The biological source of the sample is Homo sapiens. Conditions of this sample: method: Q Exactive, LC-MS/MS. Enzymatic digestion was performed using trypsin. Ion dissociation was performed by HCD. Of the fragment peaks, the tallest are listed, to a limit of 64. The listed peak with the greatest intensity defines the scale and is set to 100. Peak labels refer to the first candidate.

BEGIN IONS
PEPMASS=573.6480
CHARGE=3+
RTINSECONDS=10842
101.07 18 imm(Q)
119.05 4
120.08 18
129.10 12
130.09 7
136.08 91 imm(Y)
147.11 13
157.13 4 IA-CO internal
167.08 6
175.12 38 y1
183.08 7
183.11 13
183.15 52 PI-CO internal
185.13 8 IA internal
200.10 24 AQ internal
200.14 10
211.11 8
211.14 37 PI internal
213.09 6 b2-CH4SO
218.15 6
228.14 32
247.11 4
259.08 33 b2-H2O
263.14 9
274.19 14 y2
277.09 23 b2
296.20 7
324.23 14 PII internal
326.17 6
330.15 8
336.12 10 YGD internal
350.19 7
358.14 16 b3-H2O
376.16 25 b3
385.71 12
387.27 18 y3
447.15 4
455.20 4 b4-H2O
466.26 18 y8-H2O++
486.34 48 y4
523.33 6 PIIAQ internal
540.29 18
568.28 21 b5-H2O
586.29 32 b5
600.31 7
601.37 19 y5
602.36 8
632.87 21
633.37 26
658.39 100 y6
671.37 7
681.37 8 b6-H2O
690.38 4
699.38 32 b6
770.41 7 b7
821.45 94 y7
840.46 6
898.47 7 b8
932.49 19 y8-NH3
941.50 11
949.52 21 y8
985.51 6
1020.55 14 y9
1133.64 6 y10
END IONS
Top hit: EM[+15.9949]VPIIAQYGDVLVR
Est. probability: 99%
Mods: oxidation on M2
Formula: C77H127N19O23S
Calculated mass: 1717.9073 Da
Error: +8.6 ppm
Share of listed intensity explained: 74%
Order not shown by the fragments: E1-M2, P4-I5